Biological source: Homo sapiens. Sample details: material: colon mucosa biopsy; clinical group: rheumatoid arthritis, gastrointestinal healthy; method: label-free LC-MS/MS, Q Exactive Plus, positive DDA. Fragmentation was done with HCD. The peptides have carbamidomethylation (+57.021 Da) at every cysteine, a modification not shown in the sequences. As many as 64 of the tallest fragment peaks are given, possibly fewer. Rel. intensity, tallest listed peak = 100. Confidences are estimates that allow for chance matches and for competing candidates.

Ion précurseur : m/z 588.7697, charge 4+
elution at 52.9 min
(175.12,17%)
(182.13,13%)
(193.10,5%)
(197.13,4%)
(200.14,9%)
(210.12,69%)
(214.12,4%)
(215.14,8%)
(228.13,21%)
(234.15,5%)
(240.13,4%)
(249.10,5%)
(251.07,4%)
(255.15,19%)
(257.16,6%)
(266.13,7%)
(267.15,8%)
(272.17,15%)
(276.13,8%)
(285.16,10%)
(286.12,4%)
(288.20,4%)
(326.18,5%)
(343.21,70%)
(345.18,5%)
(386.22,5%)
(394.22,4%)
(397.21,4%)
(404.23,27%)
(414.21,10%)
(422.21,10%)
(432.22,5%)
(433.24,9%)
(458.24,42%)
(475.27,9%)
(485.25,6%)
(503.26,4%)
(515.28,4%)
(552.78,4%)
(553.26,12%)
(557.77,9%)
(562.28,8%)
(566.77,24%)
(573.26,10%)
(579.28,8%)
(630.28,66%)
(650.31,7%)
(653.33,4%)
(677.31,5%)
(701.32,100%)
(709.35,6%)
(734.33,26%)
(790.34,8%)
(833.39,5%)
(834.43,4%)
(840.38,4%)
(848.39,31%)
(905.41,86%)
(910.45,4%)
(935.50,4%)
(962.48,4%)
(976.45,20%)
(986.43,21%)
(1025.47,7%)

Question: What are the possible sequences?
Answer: {"TALVCDNGSGLCKAGFAGDDAPR": "90%"}

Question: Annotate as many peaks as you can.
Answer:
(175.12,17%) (y1)
(182.13,13%) (n/a)
(193.10,5%) (n/a)
(197.13,4%) (n/a)
(200.14,9%) (internal-KA)
(210.12,69%) (n/a)
(214.12,4%) (n/a)
(215.14,8%) (n/a)
(228.13,21%) (n/a)
(234.15,5%) (n/a)
(240.13,4%) (n/a)
(249.10,5%) (n/a)
(251.07,4%) (n/a)
(255.15,19%) (y2-NH3)
(257.16,6%) (internal-KAG)
(266.13,7%) (n/a)
(267.15,8%) (n/a)
(272.17,15%) (y2)
(276.13,8%) (internal-AGF)
(285.16,10%) (n/a)
(286.12,4%) (n/a)
(288.20,4%) (n/a)
(326.18,5%) (n/a)
(343.21,70%) (y3)
(345.18,5%) (n/a)
(386.22,5%) (n/a)
(394.22,4%) (n/a)
(397.21,4%) (n/a)
(404.23,27%) (internal-KAGF)
(414.21,10%) (n/a)
(422.21,10%) (n/a)
(432.22,5%) (n/a)
(433.24,9%) (n/a)
(458.24,42%) (y4)
(475.27,9%) (n/a)
(485.25,6%) (n/a)
(503.26,4%) (n/a)
(515.28,4%) (n/a)
(552.78,4%) (y11++)
(553.26,12%) (n/a)
(557.77,9%) (n/a)
(562.28,8%) (n/a)
(566.77,24%) (n/a)
(573.26,10%) (y5)
(579.28,8%) (n/a)
(630.28,66%) (y6)
(650.31,7%) (n/a)
(653.33,4%) (n/a)
(677.31,5%) (n/a)
(701.32,100%) (y7)
(709.35,6%) (n/a)
(734.33,26%) (n/a)
(790.34,8%) (n/a)
(833.39,5%) (n/a)
(834.43,4%) (n/a)
(840.38,4%) (n/a)
(848.39,31%) (y8)
(905.41,86%) (y9)
(910.45,4%) (n/a)
(935.50,4%) (n/a)
(962.48,4%) (n/a)
(976.45,20%) (y10)
(986.43,21%) (n/a)
(1025.47,7%) (n/a)

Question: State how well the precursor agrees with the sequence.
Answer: The theoretical value, m/z 588.7731, yields a relative error of -5.8 ppm.